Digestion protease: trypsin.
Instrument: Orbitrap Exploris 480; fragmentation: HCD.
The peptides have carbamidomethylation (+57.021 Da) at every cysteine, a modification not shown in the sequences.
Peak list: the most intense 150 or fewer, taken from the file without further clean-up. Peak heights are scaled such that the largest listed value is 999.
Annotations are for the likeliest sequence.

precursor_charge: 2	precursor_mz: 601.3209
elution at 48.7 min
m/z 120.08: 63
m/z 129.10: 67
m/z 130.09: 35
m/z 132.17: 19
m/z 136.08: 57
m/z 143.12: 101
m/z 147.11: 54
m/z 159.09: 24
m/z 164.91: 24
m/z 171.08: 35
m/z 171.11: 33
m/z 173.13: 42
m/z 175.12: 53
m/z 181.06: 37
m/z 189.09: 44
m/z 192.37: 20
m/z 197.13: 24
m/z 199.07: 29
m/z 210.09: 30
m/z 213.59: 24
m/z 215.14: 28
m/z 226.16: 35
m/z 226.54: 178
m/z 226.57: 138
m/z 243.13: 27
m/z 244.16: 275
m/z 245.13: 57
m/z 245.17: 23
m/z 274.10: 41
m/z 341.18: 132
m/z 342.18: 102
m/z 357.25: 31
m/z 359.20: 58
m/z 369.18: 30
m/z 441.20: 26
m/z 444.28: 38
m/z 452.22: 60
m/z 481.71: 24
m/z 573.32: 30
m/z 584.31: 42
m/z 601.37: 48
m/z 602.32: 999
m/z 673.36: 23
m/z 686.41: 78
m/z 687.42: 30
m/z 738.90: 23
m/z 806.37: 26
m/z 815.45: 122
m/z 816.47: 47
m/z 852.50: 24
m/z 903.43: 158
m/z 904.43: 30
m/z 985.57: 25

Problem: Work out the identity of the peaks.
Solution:
y(1) +K 147.11
y(2) +P 244.16
y(3) +L 357.25
y(4) +S 444.28
y(5) +E 573.32
y(6) +L 686.41
y(7) +E 815.45
y(9) +GI 985.57
b(3) +ESG 274.10
y(1)-H2O 129.10
y(1)-NH3 130.09
y(2)-H2O 226.16
b(2)-H2O 199.07
b(4)-H2O 369.18
a(2) 189.09
y(2) M+1 245.17

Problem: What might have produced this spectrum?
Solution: ESGIELESLPK (99%)

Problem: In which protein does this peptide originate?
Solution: Protein RETICULATA-RELATED 4, chloroplastic (RER4, Q94CJ5), residues 111 to 121; number of other genes with the same peptide: 1.